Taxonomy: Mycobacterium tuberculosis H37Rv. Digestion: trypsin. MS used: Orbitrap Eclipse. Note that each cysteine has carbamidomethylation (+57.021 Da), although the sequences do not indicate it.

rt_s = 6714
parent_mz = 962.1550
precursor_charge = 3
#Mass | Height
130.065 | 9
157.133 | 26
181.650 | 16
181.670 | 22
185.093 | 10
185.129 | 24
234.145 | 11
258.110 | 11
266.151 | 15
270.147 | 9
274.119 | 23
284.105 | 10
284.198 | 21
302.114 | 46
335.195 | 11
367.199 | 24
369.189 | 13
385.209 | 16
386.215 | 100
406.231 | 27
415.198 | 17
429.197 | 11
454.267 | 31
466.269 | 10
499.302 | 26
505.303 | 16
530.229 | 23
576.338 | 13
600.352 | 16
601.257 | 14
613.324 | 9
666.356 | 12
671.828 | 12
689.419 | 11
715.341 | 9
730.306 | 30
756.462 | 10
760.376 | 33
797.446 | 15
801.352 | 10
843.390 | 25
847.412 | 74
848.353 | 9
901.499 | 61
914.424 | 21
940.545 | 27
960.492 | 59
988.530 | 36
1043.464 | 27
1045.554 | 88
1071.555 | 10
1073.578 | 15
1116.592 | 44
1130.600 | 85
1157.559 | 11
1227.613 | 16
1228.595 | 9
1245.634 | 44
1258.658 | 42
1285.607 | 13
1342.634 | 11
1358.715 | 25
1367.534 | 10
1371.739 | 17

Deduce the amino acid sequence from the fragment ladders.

Given a precursor m/z of 962.1550 and a charge of 3+, the neutral mass equals 2883.443 Da.

y ions: C-terminus first, starting mass water plus a proton (19.018):
y2 234.145: +215.127 = possibly K + S (order not shown)
y3 335.195: +101.050 = T
y4 406.231: +71.036 = A
y5 505.303: +99.072 = V
y6 576.338: +71.035 = A
y7 689.419: +113.081 = L/I
y9 901.499: +212.080 = possibly D + P (order not shown)
y10 988.530: +87.031 = S
y11 1045.554: +57.024 = G
y12 1116.592: +71.038 = A
y13 1245.634: +129.042 = E
y14 1358.715: +113.081 = L/I
From the last y ion to the whole peptide (MH+): 1525.74 = a gap, left open

b series, N-terminal end first, starting from the mass of a proton (1.007):
b2 302.114: +301.107 = possibly D + W (order not shown)
b3 415.198: +113.084 = L/I
b4 530.229: +115.031 = D
b5 601.257: +71.028 = A
b6 730.306: +129.049 = E
b7 843.390: +113.084 = L/I
b8 914.424: +71.034 = A
b9 1043.464: +129.040 = E

Between the cleavages of b 1043.464 and y 1358.715, by the precursor mass: 483.28 = a gap, left open

Result: <301.107>LDAELAE<483.28>LEAGS<212.080>LAVAT<215.127>, incomplete where a mass is shown. L = Leu or Ile.

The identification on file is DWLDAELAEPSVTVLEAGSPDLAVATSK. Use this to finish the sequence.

301.107 = DW (calculated 301.106)
483.28 = PSVTV (calculated 483.269)
212.080 = PD (calculated 212.080)
215.127 = SK (calculated 215.127)
Its calculated mass is 2883.439 Da, and the precursor gives 2883.443.

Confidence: 99%
Assigned peaks: y2 at 234.145, y3 at 335.195, y4 at 406.231, y5 at 505.303, y6 at 576.338, y7 at 689.419, y9 at 901.499, y10 at 988.530, y11 at 1045.554, y12 at 1116.592, y13 at 1245.634, y14 at 1358.715, b2 at 302.114, b3 at 415.198, b4 at 530.229, b5 at 601.257, b6 at 730.306, b7 at 843.390, b8 at 914.424, b9 at 1043.464, y13-H2O at 1227.613, y13-NH3 at 1228.595, b2-H2O at 284.105, a2 at 274.119, int LA-CO at 157.133, int PS at 185.093, int LA at 185.129, int EAG at 258.110, int LAV at 284.198, int AELA at 385.209, int LDAE at 429.197